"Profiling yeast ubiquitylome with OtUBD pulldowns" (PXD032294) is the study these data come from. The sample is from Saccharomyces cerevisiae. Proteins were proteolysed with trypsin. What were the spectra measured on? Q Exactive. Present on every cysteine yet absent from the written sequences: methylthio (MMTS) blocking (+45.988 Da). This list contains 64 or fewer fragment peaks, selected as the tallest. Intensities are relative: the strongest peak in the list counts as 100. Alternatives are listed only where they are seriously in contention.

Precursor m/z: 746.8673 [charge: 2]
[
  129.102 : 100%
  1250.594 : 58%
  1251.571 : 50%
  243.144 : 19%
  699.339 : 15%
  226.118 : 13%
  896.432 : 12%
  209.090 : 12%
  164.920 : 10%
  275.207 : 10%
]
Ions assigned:
275.21 y2 +KK
896.43 y7
1250.59 y10 +PQE
243.14 b2 +KN
129.10 y1-H2O
226.12 b2-NH3
Shortlist:
  KNPQEAYEEEKK, fairly high
Calculated monoisotopic mass: 1491.7205 Da
Cleavages seen: 3 of 11
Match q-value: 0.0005
From protein: Vacuolar transporter chaperone 3 complex subunit 3 (VTC3, Q02725)
Precursor neutral mass: 1491.720 Da
Order taken from the database: K1-N2, P3-E5, A6-E10